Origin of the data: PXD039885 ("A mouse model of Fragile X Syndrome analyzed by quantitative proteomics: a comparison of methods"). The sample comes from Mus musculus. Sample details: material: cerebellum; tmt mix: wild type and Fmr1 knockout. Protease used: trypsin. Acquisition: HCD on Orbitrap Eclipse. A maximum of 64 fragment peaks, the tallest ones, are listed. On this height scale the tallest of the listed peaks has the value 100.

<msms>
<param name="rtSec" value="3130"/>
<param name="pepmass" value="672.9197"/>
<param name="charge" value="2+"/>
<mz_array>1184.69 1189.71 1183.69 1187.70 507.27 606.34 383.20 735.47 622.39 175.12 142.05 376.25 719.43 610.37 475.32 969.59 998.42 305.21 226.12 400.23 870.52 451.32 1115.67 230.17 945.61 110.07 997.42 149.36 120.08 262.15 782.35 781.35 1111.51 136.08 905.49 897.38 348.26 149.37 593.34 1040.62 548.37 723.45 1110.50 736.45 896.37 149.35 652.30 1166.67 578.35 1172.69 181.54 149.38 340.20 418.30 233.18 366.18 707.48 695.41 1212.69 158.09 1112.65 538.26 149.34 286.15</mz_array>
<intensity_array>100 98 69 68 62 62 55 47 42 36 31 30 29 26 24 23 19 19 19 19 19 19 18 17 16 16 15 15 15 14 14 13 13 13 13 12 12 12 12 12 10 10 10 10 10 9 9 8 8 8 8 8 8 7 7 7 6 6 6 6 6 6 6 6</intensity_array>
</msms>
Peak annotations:
175.12: y1
400.23: y3
610.37: y5
723.45: y6
870.52: y7
969.59: y8
376.25: b1
475.32: b2
622.39: b3
735.47: b4
945.61: b6
158.09: y1-NH3
286.15: y2-NH3
383.20: y3-NH3
593.34: y5-NH3
348.26: a1
707.48: a4
120.08: immonium F
305.21: cleaved tag
Peptide call: (tmtpro)-AVFLPLPQR
Confidence in the match: 99%
Also possible: none close
PTMs: a TMTpro tag on the N-terminus; Calculated mass: 1343.8250 Da; Precursor error: -0.1 ppm; Bond coverage: 6 of 8; Taxon: Mus musculus; Order taken from the database: P5-L6, P7-Q8